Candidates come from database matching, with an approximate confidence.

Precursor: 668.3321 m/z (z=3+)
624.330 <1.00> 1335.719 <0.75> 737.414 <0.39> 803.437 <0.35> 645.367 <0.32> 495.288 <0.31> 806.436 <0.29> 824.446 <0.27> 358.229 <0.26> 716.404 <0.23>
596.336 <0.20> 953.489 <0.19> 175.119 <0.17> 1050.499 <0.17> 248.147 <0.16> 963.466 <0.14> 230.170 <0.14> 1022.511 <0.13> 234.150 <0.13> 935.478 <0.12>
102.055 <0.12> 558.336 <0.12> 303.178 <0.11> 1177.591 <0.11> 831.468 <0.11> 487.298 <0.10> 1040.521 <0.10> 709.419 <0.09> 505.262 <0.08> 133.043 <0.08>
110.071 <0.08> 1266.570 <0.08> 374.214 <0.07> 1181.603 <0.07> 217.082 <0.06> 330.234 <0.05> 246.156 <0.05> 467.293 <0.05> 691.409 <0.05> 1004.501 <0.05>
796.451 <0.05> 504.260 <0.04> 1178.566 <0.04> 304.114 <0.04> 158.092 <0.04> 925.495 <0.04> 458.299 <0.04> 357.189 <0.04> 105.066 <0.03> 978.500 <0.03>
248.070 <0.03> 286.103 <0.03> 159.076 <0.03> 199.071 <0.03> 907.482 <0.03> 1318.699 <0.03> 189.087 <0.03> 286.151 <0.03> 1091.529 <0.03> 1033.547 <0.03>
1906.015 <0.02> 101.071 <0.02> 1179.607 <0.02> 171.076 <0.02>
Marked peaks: y1+ +R at 175.119 | y2+ +A at 246.156 | y3+ +Q at 374.214 | y4+ +L at 487.298 | y5+ +A at 558.336 | y6+ +S at 645.367 | y7+ +A at 716.404 | y8+ +S at 803.437 | y9+ +C[+57.0215] at 963.466 | y10+ +S at 1050.499 | y12+ +SE at 1266.570 | b1+ +[+229.1629]-Q at 358.229 | b2+ +H at 495.288 | b2++ at 248.147 | b3+ +E at 624.330 | b4+ +L at 737.414 | b5+ +S at 824.446 | b6+ +E at 953.489 | b7+ +S at 1040.521 | y1-NH3+ at 158.092 | y3-NH3+ at 357.189 | b5-H2O+ at 806.436 | b6-H2O+ at 935.478 | b7-H2O+ at 1022.511 | a1+ at 330.234 | a2+ at 467.293 | a3+ at 596.336 | a4+ at 709.419 | a5+ at 796.451 | a6+ at 925.495 | internal-SA at 159.076 | internal-SE-CO at 189.087 | internal-SE-H2O at 199.071 | internal-SE at 217.082 | internal-SC[+57.0215] at 248.070 | internal-SES-H2O at 286.103 | internal-SES at 304.114 | Imm-Q at 101.071 | Imm-E at 102.055 | Imm-H at 110.071 | Imm-C(cam) at 133.043 | whole tag at 230.170
Possible peptides:
1. [+229.1629]-QHELSESC[+57.0215]SASALQAR (confidence 99%)
Modifications: a TMT 6/10/11-plex tag on the N-terminus and carbamidomethylation on C8
Calculated mass: 2001.9741 Da
Mass error: +0.2 ppm
Bond coverage: 15 of 15
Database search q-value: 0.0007
Protein match: Vacuolar protein sorting-associated protein 37A (VPS37A, Q8NEZ2)
Protein positions: 318-333
Organism: Homo sapiens
Precursor neutral mass: 2001.974 Da
Residues whose order the peaks leave open: none

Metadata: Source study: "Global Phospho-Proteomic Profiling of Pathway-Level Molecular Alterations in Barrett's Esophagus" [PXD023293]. The specimen is from Homo sapiens. Cleaved with trypsin. Measurements were performed with Q Exactive HF-X as the instrument. Fragment m/z values are singly charged equivalents where a charge could be assigned, and as recorded otherwise.